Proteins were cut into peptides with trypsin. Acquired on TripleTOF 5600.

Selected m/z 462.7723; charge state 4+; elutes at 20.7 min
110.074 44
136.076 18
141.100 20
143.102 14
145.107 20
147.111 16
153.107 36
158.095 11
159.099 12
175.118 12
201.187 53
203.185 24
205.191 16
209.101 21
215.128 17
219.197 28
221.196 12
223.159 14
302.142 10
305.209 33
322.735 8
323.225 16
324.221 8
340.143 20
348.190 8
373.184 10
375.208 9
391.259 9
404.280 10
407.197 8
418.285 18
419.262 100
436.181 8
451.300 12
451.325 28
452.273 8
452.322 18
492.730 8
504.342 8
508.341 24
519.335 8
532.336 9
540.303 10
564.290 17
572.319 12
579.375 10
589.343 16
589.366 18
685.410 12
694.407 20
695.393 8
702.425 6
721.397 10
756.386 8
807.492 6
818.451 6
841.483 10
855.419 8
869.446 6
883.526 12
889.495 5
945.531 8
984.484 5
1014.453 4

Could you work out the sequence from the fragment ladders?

The neutral mass is 1847.060 Da for the 4+ precursor at m/z 462.7723.

Reading the y ions from the C-terminus, with water plus a proton (19.018) as the start:
y1 451.325: +432.307 = K(+304.21)
y2 508.341: +57.016 = G
y3 579.375: +71.034 = A
y4 694.407: +115.032 = D
y5 807.492: +113.085 = L/I
Last y ion to MH+: 1040.58 = a stretch of undetermined residues

The b ladder begins at 1.007 (a proton) and is read from the N-terminus:
b1 419.262: +418.255 = N with the terminal +304.21
b2 532.336: +113.074 = L/I
b3 589.366: +57.030 = G

The complement of y 807.492 lies 452.22 from b 589.366: a stretch of undetermined residues

Partial sequence: (itraq8)-NLG<452.22>LDAGK(itraq8). Read L as L or I.

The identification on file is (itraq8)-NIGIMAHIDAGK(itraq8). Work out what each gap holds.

452.22: IMAH, 452.221 by calculation
Its calculated mass is 1847.055 Da, and the precursor gives 1847.060.

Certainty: 90%
Explained peaks: [(110.074, "immonium H"), (340.143, "int MAH"), (391.259, "a1"), (419.262, "b1"), (451.325, "y1"), (504.342, "a2"), (508.341, "y2"), (532.336, "b2"), (579.375, "y3"), (589.366, "b3"), (685.410, "b4-17"), (694.407, "y4"), (807.492, "y5")]